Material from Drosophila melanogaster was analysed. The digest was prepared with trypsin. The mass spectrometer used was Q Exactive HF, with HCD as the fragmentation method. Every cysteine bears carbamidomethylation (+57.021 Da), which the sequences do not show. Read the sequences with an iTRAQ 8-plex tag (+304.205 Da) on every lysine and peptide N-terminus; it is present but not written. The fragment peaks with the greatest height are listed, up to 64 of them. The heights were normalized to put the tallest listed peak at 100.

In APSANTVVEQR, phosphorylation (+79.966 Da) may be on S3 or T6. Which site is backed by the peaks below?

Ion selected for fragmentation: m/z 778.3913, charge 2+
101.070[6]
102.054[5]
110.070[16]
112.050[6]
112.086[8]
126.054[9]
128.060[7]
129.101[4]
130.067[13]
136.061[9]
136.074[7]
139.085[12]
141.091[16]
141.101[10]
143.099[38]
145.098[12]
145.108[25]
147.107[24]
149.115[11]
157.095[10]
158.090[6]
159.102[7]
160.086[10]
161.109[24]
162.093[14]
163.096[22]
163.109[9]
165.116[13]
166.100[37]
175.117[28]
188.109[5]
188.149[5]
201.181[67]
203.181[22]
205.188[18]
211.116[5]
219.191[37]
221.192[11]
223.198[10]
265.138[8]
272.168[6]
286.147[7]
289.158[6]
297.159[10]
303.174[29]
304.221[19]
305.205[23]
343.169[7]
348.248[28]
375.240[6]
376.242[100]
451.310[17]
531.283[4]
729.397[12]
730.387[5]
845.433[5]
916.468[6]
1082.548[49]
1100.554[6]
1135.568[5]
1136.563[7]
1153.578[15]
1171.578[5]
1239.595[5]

APS[+79.9663]ANTVVEQR, modified at S3. The fragment evidence, y7 at 845.433 and y8 at 916.468, agrees with S3 but not with T6.

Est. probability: 0.99
Annotation: 101.070 = Imm-Q, 102.054 = Imm-E, 112.086 = Imm-R-NH3, 158.090 = y1-NH3, 175.117 = y1, 286.147 = y2-NH3, 303.174 = y2, 348.248 = a1, 376.242 = b1, 531.283 = y4, 729.397 = precursor-H3PO4++, 845.433 = y7, 916.468 = y8, 1082.548 = y10-H3PO4